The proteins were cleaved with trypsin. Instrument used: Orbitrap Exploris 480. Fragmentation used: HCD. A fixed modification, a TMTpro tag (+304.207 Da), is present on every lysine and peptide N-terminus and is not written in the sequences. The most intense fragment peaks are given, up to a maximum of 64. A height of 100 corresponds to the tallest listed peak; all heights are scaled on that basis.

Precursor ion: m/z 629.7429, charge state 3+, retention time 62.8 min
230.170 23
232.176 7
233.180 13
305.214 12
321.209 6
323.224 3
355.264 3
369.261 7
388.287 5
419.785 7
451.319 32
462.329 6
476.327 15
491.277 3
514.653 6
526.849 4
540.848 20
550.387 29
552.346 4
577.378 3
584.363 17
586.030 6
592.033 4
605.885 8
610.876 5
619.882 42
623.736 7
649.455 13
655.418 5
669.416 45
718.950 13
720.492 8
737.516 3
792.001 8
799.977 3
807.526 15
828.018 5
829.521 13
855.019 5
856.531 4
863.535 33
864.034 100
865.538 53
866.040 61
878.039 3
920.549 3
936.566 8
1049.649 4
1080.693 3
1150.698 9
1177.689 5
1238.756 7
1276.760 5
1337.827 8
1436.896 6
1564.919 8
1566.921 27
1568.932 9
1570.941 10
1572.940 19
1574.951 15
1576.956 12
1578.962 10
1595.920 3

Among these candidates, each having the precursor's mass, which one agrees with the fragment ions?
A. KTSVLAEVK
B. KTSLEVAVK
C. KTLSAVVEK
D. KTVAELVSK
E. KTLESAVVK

Selected: E, KTLESAVVK.

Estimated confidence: 99%
What each peak is:
- 451.319: y1
- 550.387: y2
- 649.455: y3
- 720.492: y4
- 807.526: y5
- 936.566: y6
- 1049.649: y7
- 1150.698: y8
- 737.516: b1
- 369.261: b1++
- 419.785: b2++
- 476.327: b3++
- 1080.693: b4
- 540.848: b4++
- 584.363: b5++
- 1238.756: b6
- 619.882: b6++
- 1337.827: b7
- 669.416: b7++
- 1436.896: b8
- 718.950: b8++
- 610.876: b6-H2O++
- 623.736: prec-H2O+++
- 305.214: whole tag